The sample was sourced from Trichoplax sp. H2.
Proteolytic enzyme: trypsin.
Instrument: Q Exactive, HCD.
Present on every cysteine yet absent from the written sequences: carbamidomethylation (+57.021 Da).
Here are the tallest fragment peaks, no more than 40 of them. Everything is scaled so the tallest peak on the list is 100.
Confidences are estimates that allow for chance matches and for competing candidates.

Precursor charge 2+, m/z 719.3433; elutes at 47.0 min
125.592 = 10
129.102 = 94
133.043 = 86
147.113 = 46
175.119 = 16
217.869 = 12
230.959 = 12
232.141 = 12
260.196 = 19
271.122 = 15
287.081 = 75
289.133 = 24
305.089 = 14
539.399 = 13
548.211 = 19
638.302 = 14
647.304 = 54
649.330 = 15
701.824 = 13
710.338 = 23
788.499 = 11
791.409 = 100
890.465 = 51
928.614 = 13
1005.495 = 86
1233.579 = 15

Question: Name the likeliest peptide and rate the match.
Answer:
#1 GSCKDVAACQTLK	near certain

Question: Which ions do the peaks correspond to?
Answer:
129.102  y1-H2O
133.043  C(cam) immonium
147.113  y1
260.196  y2
287.081  b3-H2O
289.133  internal-CK
305.089  b3
548.211  b5
638.302  y11-H2O++
649.330  y5
710.338  precursor-H2O++
791.409  y7
890.465  y8
1005.495  y9

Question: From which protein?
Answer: Expressed protein (TRIADDRAFT_63795, B3RTA4, Trichoplax adhaerens), residues 100 to 112.